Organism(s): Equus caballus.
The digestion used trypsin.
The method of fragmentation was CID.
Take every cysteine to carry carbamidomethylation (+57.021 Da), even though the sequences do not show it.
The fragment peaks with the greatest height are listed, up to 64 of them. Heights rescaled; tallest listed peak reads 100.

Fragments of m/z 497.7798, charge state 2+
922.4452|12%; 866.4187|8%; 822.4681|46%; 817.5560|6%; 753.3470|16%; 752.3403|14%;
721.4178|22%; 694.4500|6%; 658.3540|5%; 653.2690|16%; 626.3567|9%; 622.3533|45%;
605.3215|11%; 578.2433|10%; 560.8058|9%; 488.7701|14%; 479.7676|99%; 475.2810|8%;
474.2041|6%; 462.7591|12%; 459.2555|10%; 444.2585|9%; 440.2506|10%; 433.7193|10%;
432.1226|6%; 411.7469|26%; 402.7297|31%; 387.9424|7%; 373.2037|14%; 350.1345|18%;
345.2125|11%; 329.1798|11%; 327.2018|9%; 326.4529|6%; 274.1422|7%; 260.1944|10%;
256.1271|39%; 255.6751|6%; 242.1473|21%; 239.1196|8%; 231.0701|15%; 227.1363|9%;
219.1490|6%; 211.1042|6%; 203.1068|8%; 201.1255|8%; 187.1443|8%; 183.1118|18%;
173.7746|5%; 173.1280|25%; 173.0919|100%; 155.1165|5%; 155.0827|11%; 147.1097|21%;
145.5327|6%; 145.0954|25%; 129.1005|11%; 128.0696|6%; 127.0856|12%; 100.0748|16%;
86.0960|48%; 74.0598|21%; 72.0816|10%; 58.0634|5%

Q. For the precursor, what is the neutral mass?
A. Result 993.545 Da; calc: (m/z − 1.00728) × 2.

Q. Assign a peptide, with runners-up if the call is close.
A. ATTVFNTLK
How sure: 99%
Runners-up: nothing close

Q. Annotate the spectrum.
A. {"Imm-V": 72.0816, "Imm-T": 74.0598, "Imm-L/I": 86.0960, "y(1)-H2O+": 129.1005, "a(2)+": 145.0954, "b(2)-H2O+": 155.0827, "b(2)+": 173.0919, "b(3)-H2O+": 256.1271, "y(2)+": 260.1944, "b(3)+": 274.1422, "int. NTL": 329.1798, "a(4)+": 345.2125, "b(4)+": 373.2037, "y(7)-H2O++": 402.7297, "y(7)++": 411.7469, "y(4)+": 475.2810, "p-H2O++": 488.7701, "y(5)-NH3+": 605.3215, "y(5)+": 622.3533, "y(6)+": 721.4178, "y(7)+": 822.4681}

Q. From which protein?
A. Sperm equatorial segment protein 1 (SPESP1, A0A9L0RL64), residues 326 to 334.

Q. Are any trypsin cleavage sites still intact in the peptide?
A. No.

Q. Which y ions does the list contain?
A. y2, y4, y5, y6 and y7.